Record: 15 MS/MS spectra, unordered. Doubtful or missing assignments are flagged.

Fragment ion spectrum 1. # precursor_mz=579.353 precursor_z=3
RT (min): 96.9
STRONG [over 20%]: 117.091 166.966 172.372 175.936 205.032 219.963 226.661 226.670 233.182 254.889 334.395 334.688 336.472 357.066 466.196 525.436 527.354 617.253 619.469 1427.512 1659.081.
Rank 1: (+304.21)-EYAGQK(+304.21)K(+304.21) (confidence 50%)
Annotated peaks: none

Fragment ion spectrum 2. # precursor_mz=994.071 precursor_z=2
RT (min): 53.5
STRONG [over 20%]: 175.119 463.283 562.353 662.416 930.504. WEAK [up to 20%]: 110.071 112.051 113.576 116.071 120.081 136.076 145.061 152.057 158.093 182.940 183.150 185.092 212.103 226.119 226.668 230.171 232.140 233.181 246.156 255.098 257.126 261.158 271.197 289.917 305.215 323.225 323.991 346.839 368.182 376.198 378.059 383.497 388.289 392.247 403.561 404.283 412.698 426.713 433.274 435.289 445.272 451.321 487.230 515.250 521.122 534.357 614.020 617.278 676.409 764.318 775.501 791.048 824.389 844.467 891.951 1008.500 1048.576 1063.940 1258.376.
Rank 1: unknown

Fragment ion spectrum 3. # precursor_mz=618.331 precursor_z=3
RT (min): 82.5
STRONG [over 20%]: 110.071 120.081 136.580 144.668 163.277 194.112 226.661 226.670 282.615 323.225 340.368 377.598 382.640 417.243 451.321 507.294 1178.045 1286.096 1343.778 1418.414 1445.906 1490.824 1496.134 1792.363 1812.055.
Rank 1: (+304.21)-CVTGMSCLM(+15.99)RK(+304.21) (confidence 25%) or (+304.21)-CVTGM(+15.99)SCLMRK(+304.21) (confidence 25%)
Annotated peaks, assuming the first: 451.321 [y1+], 507.294 [b2+]

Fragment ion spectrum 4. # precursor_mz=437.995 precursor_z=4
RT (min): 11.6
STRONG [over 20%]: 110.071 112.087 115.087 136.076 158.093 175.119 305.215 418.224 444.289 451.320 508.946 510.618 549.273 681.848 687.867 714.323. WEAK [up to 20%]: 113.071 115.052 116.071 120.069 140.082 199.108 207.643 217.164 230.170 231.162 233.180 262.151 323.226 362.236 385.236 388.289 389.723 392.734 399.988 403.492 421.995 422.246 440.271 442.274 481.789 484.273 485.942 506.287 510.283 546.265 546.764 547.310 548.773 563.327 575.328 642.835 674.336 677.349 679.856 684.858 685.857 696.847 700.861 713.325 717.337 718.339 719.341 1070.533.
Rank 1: (+304.21)-RMMM(+15.99)QSGRK(+304.21) (confidence 20%) or (+304.21)-RMM(+15.99)MQSGRK(+304.21) (confidence 10%)
Annotated peaks, assuming the first: 112.087 [imm R-NH3], 231.162 [b1++], 305.215 [intact tag], 421.995 [precursor-CH4SO++++], 422.246 [precursor-CH4SO++++ isotope], 440.271 [y5++], 451.320 [y1+], 575.328 [b2-NH3+]

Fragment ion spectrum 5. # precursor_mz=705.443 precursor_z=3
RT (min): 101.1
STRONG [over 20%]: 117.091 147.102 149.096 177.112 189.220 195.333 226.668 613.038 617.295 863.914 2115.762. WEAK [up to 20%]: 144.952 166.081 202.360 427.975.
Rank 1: not identified

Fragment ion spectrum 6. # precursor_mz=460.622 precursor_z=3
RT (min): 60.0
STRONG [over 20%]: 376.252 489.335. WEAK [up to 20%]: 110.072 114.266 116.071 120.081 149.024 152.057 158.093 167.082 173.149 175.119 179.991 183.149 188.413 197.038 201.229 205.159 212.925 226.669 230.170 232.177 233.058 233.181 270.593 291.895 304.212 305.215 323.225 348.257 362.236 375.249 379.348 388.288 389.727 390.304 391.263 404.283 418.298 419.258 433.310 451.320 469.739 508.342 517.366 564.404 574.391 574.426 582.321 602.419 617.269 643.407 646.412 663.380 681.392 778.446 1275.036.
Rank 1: none found

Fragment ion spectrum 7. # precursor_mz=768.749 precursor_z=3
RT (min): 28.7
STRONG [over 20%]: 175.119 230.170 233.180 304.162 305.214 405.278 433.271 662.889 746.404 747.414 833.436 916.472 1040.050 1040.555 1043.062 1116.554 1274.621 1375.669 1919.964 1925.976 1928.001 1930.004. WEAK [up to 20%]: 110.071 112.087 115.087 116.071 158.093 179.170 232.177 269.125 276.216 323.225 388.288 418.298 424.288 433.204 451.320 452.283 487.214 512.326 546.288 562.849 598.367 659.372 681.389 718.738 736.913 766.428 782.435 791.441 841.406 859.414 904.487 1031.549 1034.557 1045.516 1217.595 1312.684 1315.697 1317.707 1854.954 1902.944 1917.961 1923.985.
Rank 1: (+304.21)-QEPSSFRWTTSLEK(+304.21) (confidence 45%)
Annotated peaks: 112.087 [imm R-NH3], 305.214 [intact tag], 405.278 [a1+], 433.271 [b1+], 451.320 [y1+], 659.372 [b3+], 662.889 [y8++], 746.404 [b4+], 833.436 [b5+], 1854.954 [y13-NH3+]

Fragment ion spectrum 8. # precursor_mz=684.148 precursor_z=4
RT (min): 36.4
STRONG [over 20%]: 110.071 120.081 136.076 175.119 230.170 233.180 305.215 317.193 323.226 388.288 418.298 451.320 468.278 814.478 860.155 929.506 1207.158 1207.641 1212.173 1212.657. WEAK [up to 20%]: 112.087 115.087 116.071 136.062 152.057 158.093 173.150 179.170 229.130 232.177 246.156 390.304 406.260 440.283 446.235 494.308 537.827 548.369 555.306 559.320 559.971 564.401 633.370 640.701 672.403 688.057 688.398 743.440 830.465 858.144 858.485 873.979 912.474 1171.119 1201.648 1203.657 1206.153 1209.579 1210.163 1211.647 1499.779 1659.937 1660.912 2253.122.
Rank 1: unidentified

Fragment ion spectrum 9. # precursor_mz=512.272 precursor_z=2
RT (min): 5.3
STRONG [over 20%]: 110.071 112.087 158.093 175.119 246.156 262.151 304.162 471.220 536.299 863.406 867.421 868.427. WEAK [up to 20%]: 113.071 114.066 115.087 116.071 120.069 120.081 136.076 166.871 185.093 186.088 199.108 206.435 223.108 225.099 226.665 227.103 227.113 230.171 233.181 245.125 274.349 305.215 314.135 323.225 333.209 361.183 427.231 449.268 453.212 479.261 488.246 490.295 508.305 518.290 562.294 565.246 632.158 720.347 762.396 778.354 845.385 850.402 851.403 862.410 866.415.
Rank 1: no reliable match

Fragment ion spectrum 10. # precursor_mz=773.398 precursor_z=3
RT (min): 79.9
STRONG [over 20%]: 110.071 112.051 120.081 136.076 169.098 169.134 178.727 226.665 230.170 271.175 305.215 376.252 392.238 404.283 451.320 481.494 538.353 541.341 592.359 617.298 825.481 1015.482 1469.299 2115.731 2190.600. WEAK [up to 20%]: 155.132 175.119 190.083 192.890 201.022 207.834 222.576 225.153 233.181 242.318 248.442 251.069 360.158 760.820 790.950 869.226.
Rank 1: no reliable match

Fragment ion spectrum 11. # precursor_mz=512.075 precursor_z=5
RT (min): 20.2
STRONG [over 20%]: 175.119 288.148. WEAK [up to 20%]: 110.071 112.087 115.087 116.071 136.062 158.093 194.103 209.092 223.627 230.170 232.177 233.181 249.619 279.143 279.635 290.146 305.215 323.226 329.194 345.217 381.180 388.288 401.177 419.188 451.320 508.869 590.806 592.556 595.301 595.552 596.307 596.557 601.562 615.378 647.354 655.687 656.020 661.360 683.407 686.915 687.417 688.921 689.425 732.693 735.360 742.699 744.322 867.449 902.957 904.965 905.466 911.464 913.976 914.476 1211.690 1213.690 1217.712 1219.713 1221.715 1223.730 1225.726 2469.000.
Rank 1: unassigned

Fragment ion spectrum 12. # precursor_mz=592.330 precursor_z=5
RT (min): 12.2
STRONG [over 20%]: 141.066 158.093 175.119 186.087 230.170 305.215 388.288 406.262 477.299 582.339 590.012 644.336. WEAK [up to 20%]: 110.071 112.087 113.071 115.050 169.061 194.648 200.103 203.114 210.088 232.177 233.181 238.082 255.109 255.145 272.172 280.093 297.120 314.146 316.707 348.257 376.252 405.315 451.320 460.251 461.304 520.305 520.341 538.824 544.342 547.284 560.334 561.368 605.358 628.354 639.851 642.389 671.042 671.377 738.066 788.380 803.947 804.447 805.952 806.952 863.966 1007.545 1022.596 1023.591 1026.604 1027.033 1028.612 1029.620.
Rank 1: (+304.21)-TSSIATALNTSGAGGSRPAQAVRARPR (confidence 60%)
Annotated peaks: 112.087 [imm R-NH3], 158.093 [y1-NH3+], 175.119 [y1+], 255.145 [y2-NH3+], 272.172 [y2+], 305.215 [intact tag], 406.262 [b1+], 803.947 [y16++], 804.447 [y16++ isotope]

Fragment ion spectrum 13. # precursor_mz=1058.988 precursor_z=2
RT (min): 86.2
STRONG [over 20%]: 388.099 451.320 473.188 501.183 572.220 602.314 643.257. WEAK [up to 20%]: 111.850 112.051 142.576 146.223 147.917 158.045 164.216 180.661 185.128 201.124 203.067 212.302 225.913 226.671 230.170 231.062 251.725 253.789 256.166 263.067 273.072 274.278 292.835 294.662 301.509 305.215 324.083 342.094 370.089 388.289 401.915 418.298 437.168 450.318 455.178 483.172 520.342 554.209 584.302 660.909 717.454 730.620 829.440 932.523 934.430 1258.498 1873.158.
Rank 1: no reliable match

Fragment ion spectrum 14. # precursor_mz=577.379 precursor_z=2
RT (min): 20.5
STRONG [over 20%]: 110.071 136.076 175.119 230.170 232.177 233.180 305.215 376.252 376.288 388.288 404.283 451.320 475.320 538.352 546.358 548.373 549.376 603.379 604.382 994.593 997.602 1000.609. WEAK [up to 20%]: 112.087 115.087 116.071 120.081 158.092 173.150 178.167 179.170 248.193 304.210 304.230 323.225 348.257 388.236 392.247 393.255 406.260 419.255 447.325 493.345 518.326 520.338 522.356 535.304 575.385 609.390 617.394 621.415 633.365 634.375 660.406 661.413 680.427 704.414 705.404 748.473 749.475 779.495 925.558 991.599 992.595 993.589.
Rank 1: unassigned

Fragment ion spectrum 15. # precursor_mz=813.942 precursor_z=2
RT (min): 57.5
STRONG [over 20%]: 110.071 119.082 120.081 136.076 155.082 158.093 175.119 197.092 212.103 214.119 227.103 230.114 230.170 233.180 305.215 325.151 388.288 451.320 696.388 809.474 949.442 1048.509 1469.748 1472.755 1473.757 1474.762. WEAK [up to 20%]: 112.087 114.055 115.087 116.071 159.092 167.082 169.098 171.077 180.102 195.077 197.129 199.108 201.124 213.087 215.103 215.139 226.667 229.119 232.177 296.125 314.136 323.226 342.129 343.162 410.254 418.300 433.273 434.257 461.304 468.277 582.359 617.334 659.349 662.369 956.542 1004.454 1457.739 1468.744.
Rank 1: (+42.01)-ASPQGGQIAIAM(+15.99)RLR (confidence 40%) or (+304.21)-LTEPQHGLGSQR (confidence 5%)
Annotated peaks, assuming the first: 112.087 [imm R-NH3], 114.055 [b1+], 158.093 [y1-NH3+], 175.119 [y1+], 662.369 [y5+]

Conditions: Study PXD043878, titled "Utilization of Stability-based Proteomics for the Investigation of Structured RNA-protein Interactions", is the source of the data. Source species: Homo sapiens. Proteolysis: trypsin. Acquisition: HCD on Orbitrap Exploris 480.